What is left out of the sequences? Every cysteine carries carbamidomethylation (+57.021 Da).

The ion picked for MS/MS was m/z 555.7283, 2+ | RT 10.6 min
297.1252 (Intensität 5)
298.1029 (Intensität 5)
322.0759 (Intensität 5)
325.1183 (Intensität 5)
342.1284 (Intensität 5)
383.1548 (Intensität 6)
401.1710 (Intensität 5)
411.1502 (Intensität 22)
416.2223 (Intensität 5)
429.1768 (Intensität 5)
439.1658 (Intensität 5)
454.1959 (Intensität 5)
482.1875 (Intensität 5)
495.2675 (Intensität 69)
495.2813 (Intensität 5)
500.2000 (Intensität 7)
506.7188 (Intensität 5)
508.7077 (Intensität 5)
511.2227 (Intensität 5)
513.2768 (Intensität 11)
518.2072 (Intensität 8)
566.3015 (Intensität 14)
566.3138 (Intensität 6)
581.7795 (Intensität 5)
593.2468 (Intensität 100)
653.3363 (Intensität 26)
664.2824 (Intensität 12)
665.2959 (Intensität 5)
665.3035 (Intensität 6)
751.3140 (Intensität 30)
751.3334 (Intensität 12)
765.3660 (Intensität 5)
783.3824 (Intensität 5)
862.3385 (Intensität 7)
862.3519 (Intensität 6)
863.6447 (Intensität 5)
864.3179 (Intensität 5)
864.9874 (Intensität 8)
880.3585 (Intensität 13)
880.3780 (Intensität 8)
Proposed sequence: ETESAPGS[Phospho]PR
How sure: near certain
PTMs: phosphorylation on S8 | Molecular formula: C41H68N13O21P | Calculated mass: 1109.4390 Da | Cleavages seen: 5 of 9 | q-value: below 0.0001 | From protein: La-related protein 1 (LARP1, Q6PKG0) | Residues: 514-523 | Species: Homo sapiens | Observed mass: 1109.442 Da | Order taken from the database: E1-T2, P6-G7, S8-R10
Peak identities: 297.1252 [y5(2+)], 342.1284 [b3-18], 439.1658 [y3], 495.2675 [y5-98], 500.2000 [b5-18], 518.2072 [b5], 566.3015 [y6-98], 593.2468 [y5], 653.3363 [y7-98], 664.2824 [y6], 751.3140 [y7], 862.3519 [y8-18], 880.3585 [y8]

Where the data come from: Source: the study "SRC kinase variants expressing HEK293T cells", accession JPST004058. The biological material was derived from Homo sapiens. Sample conditions: strain: HEK293T; material: cell lysate; extract: TiO2 phosphopeptide enrichment. Proteolysis: trypsin.